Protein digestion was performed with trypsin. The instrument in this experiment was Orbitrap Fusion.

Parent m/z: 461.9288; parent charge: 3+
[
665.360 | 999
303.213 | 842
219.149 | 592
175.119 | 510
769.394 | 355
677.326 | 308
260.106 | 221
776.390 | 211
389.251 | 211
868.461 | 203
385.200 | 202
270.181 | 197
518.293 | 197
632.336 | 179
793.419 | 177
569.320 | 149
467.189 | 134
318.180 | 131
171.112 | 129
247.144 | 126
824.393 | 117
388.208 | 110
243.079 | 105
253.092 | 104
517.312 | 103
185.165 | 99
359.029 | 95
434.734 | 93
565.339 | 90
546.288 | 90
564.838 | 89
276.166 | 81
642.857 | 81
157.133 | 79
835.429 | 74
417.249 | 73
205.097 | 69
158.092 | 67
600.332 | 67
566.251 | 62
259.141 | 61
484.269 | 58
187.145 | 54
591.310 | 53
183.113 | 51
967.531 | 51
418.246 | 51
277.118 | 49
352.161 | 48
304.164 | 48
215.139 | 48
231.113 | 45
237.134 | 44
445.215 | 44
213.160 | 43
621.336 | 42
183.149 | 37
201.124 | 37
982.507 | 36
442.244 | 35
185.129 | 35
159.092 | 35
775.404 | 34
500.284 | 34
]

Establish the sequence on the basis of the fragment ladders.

Precursor (3+) at m/z 461.9288: neutral mass 1382.765 Da.

Stepping through the y ions from the C-terminus, beginning from water plus a proton (19.018):
y1 175.119: +156.101 = R
y2 303.213: +128.094 = K
y4 517.312: +214.099 = tentatively D + V, order unknown
y5 632.336: +115.024 = D
y6 769.394: +137.058 = H
y7 868.461: +99.067 = V
y8 967.531: +99.070 = V
MH+ - last y ion: 416.24 = residues left unassigned

Starting from a proton (1.007), the b series reads from the N-terminus:
b2 247.144: +246.137 = tentatively F + V, order unknown
b3 304.164: +57.020 = G
b4 417.249: +113.085 = L/I

So far the sequence reads (246.137 Da)GLVVHD(214.099 Da)KR, with masses in place of the unread parts. Any L could be I.

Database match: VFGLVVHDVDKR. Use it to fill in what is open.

246.137 Da is VF, whose residues add up to 246.137.
214.099 Da is VD, whose residues add up to 214.095.
Peptide mass: 1382.767 Da (calculated).

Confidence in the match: 0.99
Interpreted peaks: y1-NH3 = 158.09, GL internal = 171.11, y1 = 175.12, LV-CO internal = 185.17, FG internal = 205.10, LV internal = 213.16, a2 = 219.15, VH internal = 237.13, b2 = 247.14, HD internal = 253.09, GLV internal = 270.18, y2 = 303.21, b3 = 304.16, FGL internal = 318.18, VHD internal = 352.16, y6++ = 385.20, b4 = 417.25, y7++ = 434.73, HDVD internal = 467.19, y8++ = 484.27, y4-NH3 = 500.28, y4 = 517.31, y10++ = 569.32, y5 = 632.34, y11++ = 642.86, y6 = 769.39, y7 = 868.46, y8 = 967.53
Probable co-eluting peptide: MQFEITR (2+), giving b2 = 260.11, y2 = 276.17, y3 = 389.25, y4 = 518.29, y5 = 665.36, y6 = 793.42